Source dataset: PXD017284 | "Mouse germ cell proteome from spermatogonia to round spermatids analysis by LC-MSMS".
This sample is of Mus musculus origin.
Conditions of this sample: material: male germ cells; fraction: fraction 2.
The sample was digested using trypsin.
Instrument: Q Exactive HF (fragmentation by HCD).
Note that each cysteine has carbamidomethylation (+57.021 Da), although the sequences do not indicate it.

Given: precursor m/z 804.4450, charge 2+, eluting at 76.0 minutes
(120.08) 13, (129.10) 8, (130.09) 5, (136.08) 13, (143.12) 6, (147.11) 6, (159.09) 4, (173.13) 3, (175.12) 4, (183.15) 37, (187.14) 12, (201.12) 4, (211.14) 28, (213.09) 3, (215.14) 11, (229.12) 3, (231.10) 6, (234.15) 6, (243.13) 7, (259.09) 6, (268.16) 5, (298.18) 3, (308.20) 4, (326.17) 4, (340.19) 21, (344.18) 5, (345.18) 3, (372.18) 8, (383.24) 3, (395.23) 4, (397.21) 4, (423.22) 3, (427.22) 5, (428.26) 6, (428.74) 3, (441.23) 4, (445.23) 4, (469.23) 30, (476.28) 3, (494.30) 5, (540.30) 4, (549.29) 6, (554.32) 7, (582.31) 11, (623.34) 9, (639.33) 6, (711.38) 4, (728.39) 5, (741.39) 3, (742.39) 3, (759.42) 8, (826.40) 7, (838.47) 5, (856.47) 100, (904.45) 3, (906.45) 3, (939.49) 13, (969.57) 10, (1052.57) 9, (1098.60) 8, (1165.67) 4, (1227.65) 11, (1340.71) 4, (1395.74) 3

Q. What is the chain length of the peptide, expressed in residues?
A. Residue count: 15.

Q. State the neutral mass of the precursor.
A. The expression (m/z − 1.00728) × 2 evaluates to 1606.875 Da.

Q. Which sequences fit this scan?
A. GIPLEELPPLSVESK
Estimated confidence: very high

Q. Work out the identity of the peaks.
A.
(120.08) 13 ?, (129.10) 8 y1-H2O, (130.09) 5 y1-NH3, (136.08) 13 ?, (143.12) 6 a2, (147.11) 6 y1, (159.09) 4 ?, (173.13) 3 ?, (175.12) 4 ?, (183.15) 37 ?, (187.14) 12 ?, (201.12) 4 ?, (211.14) 28 ?, (213.09) 3 ?, (215.14) 11 ?, (229.12) 3 ?, (231.10) 6 ?, (234.15) 6 y2, (243.13) 7 ?, (259.09) 6 ?, (268.16) 5 b3, (298.18) 3 PLS internal, (308.20) 4 LPP internal, (326.17) 4 ?, (340.19) 21 PLE internal, (344.18) 5 ?, (345.18) 3 y3-H2O, (372.18) 8 LEE internal, (383.24) 3 ?, (395.23) 4 PPLS internal, (397.21) 4 ?, (423.22) 3 ?, (427.22) 5 ?, (428.26) 6 ?, (428.74) 3 y8 2+, (441.23) 4 ?, (445.23) 4 y4-NH3, (469.23) 30 PLEE internal, (476.28) 3 y9-H2O 2+, (494.30) 5 PPLSV internal, (540.30) 4 ?, (549.29) 6 y5, (554.32) 7 ?, (582.31) 11 PLEEL internal, (623.34) 9 PPLSVE internal, (639.33) 6 b6, (711.38) 4 ?, (728.39) 5 ?, (741.39) 3 ?, (742.39) 3 y7-NH3, (759.42) 8 y7, (826.40) 7 ?, (838.47) 5 y8-H2O, (856.47) 100 y8, (904.45) 3 ?, (906.45) 3 ?, (939.49) 13 ?, (969.57) 10 y9, (1052.57) 9 ?, (1098.60) 8 y10, (1165.67) 4 ?, (1227.65) 11 y11, (1340.71) 4 y12, (1395.74) 3 ?

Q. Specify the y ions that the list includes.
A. y1, y2, y5, y7, y8, y9, y10, y11 and y12.

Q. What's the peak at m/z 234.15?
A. m/z 234.15: y2, the last 2 residues (SK), charge 1+.

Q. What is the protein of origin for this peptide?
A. RNA-binding protein 44 (Rbm44, Q3V089), residues 636 to 650.

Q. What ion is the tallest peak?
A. m/z 856.47 is y8: the last 8 residues (PPLSVESK), charge 1+.